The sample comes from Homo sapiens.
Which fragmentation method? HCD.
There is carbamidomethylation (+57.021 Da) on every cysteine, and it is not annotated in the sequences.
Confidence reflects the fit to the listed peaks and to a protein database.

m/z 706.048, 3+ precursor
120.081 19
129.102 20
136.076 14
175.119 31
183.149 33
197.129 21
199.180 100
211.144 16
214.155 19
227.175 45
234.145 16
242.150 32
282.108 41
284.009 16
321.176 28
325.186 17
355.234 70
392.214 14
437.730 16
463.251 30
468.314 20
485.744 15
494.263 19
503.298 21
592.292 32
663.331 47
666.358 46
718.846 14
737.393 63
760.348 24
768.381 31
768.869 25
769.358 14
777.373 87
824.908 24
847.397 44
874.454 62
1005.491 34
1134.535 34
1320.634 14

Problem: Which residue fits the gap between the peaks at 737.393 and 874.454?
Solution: Subtraction gives 137.061, which matches the residue mass of histidine (H) (137.059).

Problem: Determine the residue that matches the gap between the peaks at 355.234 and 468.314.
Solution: The gap comes to 113.080. The residue that fits is leucine or isoleucine (L/I), residue mass 113.084.

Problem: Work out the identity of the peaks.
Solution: [(175.119, "y1 +R"), (503.298, "y4 +TVQ"), (666.358, "y5 +Y"), (737.393, "y6 +A"), (874.454, "y7 +H"), (437.730, "y7²⁺"), (1005.491, "y8 +M"), (1134.535, "y9 +E"), (1320.634, "y11 +SV"), (824.908, "y14²⁺ +ITN"), (227.175, "b2 +LI"), (355.234, "b3 +Q"), (468.314, "b4 +L"), (199.180, "a2"), (214.155, "internal-IQ-CO"), (242.150, "internal-IQ"), (136.076, "imm(Y)")]

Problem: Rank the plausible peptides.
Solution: LIQLITNSVEMHAYTVQR
How sure: secure, 99%